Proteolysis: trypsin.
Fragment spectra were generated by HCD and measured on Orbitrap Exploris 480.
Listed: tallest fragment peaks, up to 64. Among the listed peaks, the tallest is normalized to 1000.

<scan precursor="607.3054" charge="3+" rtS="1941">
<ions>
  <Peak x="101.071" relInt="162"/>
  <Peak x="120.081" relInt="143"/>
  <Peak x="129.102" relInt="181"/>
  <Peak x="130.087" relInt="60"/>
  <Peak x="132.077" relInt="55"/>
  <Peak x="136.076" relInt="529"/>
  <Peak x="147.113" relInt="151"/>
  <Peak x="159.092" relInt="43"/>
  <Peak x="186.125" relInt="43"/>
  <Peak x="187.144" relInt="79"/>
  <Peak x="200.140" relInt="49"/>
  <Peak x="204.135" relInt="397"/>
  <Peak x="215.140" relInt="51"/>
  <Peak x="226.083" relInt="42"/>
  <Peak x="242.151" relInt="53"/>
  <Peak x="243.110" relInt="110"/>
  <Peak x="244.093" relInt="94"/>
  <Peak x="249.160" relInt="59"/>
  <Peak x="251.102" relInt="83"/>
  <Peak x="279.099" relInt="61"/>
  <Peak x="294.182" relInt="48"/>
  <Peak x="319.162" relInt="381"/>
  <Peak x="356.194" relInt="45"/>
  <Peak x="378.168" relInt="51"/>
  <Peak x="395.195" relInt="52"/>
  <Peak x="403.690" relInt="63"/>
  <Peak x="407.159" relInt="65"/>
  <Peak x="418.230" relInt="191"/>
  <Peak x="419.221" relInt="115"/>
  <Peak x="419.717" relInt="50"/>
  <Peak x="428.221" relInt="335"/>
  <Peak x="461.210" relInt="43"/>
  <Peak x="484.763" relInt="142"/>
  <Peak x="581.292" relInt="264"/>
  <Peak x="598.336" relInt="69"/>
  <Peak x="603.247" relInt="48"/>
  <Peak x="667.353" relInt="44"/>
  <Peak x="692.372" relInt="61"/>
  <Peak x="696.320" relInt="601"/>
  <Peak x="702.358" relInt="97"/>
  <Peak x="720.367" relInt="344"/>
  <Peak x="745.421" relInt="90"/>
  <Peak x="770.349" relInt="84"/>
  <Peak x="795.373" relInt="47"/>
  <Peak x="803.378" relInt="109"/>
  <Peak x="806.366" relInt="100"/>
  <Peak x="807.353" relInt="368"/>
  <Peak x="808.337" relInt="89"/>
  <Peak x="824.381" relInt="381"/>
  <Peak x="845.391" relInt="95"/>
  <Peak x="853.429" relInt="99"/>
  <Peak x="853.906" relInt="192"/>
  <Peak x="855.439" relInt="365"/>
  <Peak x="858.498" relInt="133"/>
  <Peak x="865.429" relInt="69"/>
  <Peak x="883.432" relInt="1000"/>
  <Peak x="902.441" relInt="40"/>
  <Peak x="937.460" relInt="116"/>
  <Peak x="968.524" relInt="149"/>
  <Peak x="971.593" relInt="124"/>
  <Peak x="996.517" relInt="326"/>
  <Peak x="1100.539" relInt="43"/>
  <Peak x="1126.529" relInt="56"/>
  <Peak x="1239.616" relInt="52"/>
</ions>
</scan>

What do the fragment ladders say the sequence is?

Precursor m/z = 607.3054, charge = 3+, neutral mass = 1818.894 Da.

y ions in order from the C-terminus, measured from water plus a proton (19.018):
y1 147.113: +128.095 = K
y2 204.135: +57.022 = G
y3 319.162: +115.027 = D
y4 418.230: +99.068 = V
y5 581.292: +163.062 = Y
y6 696.320: +115.028 = D
y7 824.381: +128.061 = Q
y8 937.460: +113.079 = L/I
What remains between the final y ion and the whole peptide (MH+)? 882.44 = residues not identified by this step

b-ion ladder, read starting at the N-terminus, from a single proton (1.007):
b2 215.140: +214.133 = a gap that could be L/I + T
b 720.367: +505.227 = residues not identified by this step
b 883.432: +163.065 = Y
b 996.517: +113.085 = L/I

So far the sequence reads (214.133 Da)(505.227 Da)YLQDYVDGK, with masses in place of the unread parts. L = Leu or Ile.

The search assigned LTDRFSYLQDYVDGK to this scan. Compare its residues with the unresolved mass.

- LT: calculated 214.132, observed 214.133
- DRFS: calculated 505.228, observed 505.227
Total: 1818.879 Da calculated, 1818.894 Da from the precursor.

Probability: 90%
Peaks accounted for: 101.07 = imm Q, 120.08 = imm F, 129.10 = y1-H2O, 130.09 = y1-NH3, 136.08 = imm Y, 147.11 = y1, 186.13 = y2-H2O, 187.14 = a2, 204.14 = y2, 215.14 = b2, 242.15 = int(LQ), 244.09 = int(QD), 251.10 = int(SY), 279.10 = int(DY), 319.16 = y3, 378.17 = int(DYV), 403.69 = y7-H2O^2, 407.16 = int(QDY), 418.23 = y4, 581.29 = y5, 692.37 = a6, 696.32 = y6, 702.36 = b6-H2O, 720.37 = b6, 803.38 = y13^2, 806.37 = y7-H2O, 807.35 = y7-NH3, 824.38 = y7, 845.39 = y14-NH3^2, 853.91 = y14^2, 855.44 = a7, 865.43 = b7-H2O, 883.43 = b7, 937.46 = y8, 968.52 = a8, 996.52 = b8